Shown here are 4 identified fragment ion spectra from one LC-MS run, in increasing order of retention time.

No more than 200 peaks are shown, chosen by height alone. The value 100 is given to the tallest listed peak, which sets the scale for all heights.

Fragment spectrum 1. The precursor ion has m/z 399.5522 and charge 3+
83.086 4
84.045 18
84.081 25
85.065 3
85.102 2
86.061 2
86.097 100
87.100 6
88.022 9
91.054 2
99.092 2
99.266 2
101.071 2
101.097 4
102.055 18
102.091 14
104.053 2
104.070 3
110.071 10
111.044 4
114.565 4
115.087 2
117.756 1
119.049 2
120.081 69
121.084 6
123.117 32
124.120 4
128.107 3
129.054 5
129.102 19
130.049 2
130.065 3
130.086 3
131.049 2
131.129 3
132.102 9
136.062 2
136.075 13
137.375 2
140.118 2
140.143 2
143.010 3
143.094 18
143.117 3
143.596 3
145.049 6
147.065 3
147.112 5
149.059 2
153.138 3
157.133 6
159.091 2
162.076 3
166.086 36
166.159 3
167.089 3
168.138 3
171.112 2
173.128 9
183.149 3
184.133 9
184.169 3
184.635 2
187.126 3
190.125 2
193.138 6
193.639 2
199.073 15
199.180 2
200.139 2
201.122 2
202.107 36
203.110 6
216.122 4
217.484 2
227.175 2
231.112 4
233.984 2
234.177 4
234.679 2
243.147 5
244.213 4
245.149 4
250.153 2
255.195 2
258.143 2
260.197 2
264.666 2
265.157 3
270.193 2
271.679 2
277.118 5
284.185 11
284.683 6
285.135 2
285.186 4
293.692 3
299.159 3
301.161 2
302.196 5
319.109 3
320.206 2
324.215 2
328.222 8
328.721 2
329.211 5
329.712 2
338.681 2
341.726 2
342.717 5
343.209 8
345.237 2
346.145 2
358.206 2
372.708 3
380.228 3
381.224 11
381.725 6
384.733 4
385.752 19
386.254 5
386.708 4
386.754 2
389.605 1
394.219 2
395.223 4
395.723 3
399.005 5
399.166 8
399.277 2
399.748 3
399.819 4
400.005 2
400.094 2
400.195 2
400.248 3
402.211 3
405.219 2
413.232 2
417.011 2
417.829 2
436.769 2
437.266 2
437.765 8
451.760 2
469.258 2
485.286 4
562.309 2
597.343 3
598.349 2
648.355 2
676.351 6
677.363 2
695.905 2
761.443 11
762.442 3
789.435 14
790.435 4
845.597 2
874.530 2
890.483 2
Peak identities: L/I immonium (86.097); F immonium (120.081); y1 (166.086); K-NH3 immonium (84.081); E-H2O immonium (84.045); E immonium (102.055); b7 (789.435); Y immonium (136.075); a7 (761.443); b6 (676.351); F immonium isotope (121.084); L/I immonium isotope (87.100); y2-H2O (277.118); b7-NH3 2+ (386.708); b3-NH3 2+ (216.122); b7 isotope (790.435); b7 2+ (395.223); a7 isotope (762.442); b7 2+ isotope (395.723); y1 isotope (167.089); b4 (562.309); b6 2+ (338.681); b8 2+ (451.760); a6 (648.355); b5-H2O 2+ (301.161)
Interpretation: KRYNGGLLEF (0.90)
PTMs: none
Order not fixed by the main ion series: K1-N4

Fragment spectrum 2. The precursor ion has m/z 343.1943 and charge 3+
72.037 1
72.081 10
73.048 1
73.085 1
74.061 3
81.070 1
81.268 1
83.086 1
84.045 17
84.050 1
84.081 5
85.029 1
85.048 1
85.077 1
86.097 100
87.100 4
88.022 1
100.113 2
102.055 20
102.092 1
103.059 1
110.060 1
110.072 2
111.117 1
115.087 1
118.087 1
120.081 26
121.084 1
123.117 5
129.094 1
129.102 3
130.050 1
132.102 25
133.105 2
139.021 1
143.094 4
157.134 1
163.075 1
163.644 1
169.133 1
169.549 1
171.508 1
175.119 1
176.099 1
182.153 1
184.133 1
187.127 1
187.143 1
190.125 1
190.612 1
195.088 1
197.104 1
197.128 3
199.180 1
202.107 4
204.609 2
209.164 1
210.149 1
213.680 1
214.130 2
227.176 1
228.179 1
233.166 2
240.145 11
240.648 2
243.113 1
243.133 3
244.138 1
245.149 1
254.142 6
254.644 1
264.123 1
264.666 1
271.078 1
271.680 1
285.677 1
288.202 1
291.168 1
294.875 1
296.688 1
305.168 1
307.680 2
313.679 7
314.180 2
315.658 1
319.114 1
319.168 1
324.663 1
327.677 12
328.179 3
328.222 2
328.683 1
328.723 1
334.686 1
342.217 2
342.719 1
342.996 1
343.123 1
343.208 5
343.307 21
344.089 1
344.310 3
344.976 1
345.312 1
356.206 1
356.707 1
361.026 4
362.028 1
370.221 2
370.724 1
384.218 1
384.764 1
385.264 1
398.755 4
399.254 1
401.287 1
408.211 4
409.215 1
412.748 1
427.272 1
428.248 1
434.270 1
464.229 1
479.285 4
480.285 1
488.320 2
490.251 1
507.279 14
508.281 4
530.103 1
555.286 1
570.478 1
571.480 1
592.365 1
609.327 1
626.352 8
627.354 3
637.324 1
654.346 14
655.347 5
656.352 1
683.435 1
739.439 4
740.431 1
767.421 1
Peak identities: L/I immonium (86.097); F immonium (120.081); y1 (132.102); E immonium (102.055); E-H2O immonium (84.045); b5 (507.279); b6 (654.346); b6 2+ (327.677); V immonium (72.081); a6 (626.352); b5 2+ (254.142); b6 isotope (655.347); a5 (479.285); b4 (408.211); L/I immonium isotope (87.100); b5 isotope (508.281); y2-H2O (243.133); b6 2+ isotope (328.179); a6 isotope (627.354); y1 isotope (133.105); H immonium (110.072); b2 (214.130); b4 2+ (204.609); F immonium isotope (121.084); b5 2+ isotope (254.644); a5 isotope (480.285); b2-NH3 (197.104); b5-NH3 (490.251); b6 2+ 2nd isotope (328.683); b6 2nd isotope (656.352); y2-H2O isotope (244.138); b3 2+ (176.099); b6-NH3 (637.324); b4 isotope (409.215); b7 2+ (384.218); E immonium isotope (103.059); V immonium isotope (73.085); int HG (195.088)
Interpretation: GRHGVFLEL (0.99)
PTMs: none
Order not fixed by the main ion series: G1-R2

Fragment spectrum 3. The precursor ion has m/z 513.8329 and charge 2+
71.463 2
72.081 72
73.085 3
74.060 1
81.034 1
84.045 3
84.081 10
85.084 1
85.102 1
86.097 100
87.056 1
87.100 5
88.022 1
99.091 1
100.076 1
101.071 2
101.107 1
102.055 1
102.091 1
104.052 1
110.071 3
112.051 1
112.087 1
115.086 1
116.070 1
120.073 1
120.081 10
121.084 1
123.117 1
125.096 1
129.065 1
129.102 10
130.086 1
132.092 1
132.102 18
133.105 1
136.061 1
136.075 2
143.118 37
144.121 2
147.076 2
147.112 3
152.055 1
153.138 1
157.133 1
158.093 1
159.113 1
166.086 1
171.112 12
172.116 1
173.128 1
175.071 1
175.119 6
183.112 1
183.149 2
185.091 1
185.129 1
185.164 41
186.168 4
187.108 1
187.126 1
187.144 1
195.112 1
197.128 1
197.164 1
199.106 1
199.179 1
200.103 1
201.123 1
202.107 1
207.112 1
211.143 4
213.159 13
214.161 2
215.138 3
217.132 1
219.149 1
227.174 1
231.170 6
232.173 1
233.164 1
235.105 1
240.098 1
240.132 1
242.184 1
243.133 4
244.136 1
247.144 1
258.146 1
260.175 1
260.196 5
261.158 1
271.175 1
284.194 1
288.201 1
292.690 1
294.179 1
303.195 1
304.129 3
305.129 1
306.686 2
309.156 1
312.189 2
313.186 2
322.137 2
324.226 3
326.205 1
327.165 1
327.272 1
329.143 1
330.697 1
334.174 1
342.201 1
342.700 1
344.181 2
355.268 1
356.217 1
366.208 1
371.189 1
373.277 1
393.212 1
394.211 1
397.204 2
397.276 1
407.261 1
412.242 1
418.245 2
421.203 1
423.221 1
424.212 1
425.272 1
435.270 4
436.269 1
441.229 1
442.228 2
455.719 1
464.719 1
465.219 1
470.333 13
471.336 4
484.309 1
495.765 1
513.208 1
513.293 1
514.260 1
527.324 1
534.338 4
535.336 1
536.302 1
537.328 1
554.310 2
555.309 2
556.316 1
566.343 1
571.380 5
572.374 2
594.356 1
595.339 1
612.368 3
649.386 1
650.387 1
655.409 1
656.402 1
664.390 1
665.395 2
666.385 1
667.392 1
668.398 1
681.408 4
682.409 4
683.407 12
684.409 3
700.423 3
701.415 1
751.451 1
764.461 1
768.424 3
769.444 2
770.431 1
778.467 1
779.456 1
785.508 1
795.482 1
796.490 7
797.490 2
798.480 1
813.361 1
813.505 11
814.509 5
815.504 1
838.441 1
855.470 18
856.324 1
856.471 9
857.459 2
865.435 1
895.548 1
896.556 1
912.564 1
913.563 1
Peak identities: L/I immonium (86.097); V immonium (72.081); y1 (132.102); y2-H2O (213.159); b6 (683.407); K-NH3 immonium (84.081); b7 (796.490); y2 (231.170); L/I immonium isotope (87.100); int LE (243.133); b6 isotope (684.409); b5 (612.368); V immonium isotope (73.085); int LE-CO (215.138); E-H2O immonium (84.045); b7 isotope (797.490); int LEQA (442.228); b6-H2O (665.395); b5 2+ (306.686); y2-H2O isotope (214.161); int QAL (313.186); Q immonium (101.071); b8 (895.548); E immonium (102.055); b2 (242.184); b7-H2O (778.467); b7-NH3 (779.456); b3 (355.268); int LEQ (371.189); int AL-CO (157.133); int LL (227.174); a6 (655.409); b6-NH3 (666.385); int LL-CO (199.179); y1 isotope (133.105); int EQA (329.143); int AL (185.129); b4 (484.309); a1 (101.107); b8 isotope (896.556); int ALV (284.194); int LLE (356.217); y2 isotope (232.173); b5-NH3 (595.339); a3 (327.272); b5-H2O (594.356); b6 2+ (342.201); int QA (200.103); b6-NH3 isotope (667.392); y4-H2O (397.276); K-NH3 immonium isotope (85.084); int LE isotope (244.136); b6 2+ isotope (342.700)
Interpretation: KLLEQALVI (0.95)
PTMs: none
Order not fixed by the main ion series: K1-L2

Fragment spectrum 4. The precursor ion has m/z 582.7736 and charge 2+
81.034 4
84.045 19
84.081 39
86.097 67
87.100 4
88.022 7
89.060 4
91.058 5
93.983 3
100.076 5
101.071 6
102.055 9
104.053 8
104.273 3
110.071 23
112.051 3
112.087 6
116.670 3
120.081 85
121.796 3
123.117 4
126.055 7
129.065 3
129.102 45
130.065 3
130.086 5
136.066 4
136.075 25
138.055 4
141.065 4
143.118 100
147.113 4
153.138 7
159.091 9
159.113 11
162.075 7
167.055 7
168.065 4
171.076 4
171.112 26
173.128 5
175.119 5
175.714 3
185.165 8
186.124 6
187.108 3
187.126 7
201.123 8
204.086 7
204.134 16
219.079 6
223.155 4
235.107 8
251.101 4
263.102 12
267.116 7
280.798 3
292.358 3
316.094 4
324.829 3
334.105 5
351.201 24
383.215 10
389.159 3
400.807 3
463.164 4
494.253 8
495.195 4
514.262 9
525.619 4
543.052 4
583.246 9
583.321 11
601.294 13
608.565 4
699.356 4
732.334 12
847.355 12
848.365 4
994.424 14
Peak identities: a2 (143.118); F immonium (120.081); y1-H2O (129.102); K-NH3 immonium (84.081); b2 (171.112); Y immonium (136.075); y3 (351.201); y2 (204.134); y8 (994.424); y5 (601.294); y6 (732.334); y7 (847.355); int FD (263.102); y4 (514.262); int FD-CO (235.107); M immonium (104.053); int MS (219.079); y2-H2O (186.124); y1-NH3 (130.086); int DMS (334.105); y7 isotope (848.365); int SY (251.101); int DMS-H2O (316.094); y1 (147.113); y2-NH3 (187.108)
Interpretation: AVFDMSYFGK (0.99)
PTMs: none
Order not fixed by the main ion series: A1-V2

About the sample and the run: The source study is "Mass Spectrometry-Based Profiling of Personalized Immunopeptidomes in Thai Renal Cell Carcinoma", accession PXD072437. The sample derives from Homo sapiens. Sample conditions: material: kidney tumour tissue; clinical group: renal cell carcinoma; extract: HLA class I immunopeptides (W6/32 immunoprecipitation); fraction: 6. The samples were not digested with a protease. Instrument | Q Exactive HF.